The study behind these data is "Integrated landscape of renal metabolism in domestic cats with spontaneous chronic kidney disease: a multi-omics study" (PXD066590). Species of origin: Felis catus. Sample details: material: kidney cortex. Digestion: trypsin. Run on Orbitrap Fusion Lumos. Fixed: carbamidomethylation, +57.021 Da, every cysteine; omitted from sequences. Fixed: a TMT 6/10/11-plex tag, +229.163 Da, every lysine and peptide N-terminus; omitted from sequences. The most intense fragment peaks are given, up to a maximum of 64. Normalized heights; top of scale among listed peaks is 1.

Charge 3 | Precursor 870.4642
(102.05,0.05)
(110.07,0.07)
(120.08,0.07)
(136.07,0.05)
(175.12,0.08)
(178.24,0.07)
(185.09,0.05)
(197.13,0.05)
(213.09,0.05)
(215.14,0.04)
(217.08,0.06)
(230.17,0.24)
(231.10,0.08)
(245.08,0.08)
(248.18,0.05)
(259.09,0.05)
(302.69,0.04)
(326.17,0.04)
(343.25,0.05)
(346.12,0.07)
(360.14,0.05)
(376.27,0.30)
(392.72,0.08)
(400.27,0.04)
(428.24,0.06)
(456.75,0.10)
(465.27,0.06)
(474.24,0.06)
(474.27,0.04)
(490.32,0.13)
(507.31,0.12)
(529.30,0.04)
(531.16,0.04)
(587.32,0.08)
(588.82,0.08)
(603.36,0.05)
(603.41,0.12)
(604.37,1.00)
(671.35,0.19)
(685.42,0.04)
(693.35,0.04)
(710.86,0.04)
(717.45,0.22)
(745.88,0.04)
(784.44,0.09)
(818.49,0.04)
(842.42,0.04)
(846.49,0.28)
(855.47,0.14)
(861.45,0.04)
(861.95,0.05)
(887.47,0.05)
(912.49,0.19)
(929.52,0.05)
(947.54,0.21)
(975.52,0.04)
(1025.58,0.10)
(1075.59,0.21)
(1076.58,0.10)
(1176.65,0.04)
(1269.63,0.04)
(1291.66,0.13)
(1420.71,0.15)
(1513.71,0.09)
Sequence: LFLNETQTDEITEEIPMK [secure]
Mods: only the fixed ones
Backbone bonds with an ion: 14 of 17
From protein: isoleucine--tRNA ligase (IARS1, A0ABI7X2A0)
Position in protein: 1267-1284
Neutral mass: 2608.371 Da
Assigned peaks:
imm. E: 102.05
imm. F: 120.08
IT-H2O internal: 197.13
ET-H2O internal: 213.09
IT internal: 215.14
TD internal: 217.08
intact tag: 230.17
ET internal: 231.10
DE internal: 245.08
EE internal: 259.09
y3 2+: 302.69
b1: 343.25
TDE internal: 346.12
TEE internal: 360.14
y1: 376.27
b2: 490.32
y2: 507.31
b3: 603.41
y3: 604.37
b4: 717.45
a5: 818.49
b5: 846.49
b6-H2O: 929.52
b6: 947.54
y6: 975.52
b7: 1075.59
y7: 1076.58
b9: 1291.66
b10: 1420.71